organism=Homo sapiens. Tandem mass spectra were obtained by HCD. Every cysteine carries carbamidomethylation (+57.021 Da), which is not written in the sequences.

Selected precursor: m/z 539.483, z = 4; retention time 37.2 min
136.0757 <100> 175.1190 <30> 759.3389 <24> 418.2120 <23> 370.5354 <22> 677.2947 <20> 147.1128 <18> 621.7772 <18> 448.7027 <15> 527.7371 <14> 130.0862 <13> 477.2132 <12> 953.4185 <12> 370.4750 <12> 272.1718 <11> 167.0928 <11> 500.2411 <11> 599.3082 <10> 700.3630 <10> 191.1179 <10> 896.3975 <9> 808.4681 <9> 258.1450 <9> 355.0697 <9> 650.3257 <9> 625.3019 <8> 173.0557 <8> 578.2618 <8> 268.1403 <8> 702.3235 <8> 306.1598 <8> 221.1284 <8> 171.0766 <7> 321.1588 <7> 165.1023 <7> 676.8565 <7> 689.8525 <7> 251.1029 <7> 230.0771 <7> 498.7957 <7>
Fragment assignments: 136.0757 is imm(Y), 173.0557 is int(GD), 230.0771 is int(GDG), 448.7027 is y7++, 477.2132 is y8++, 500.2411 is y4, 527.7371 is y9++, 578.2618 is y10++, 599.3082 is y5, 621.7772 is y11++, 677.2947 is y12-NH3++, 759.3389 is y6, 896.3975 is y7, 953.4185 is y8
Candidate: YGDGGSTFQSTTGHCVHMRG [90%]
Elemental formula: C88H131N29O31S2
Share of listed intensity explained: 49%
Bond coverage: 8 of 19
Neutral mass: 2153.903 Da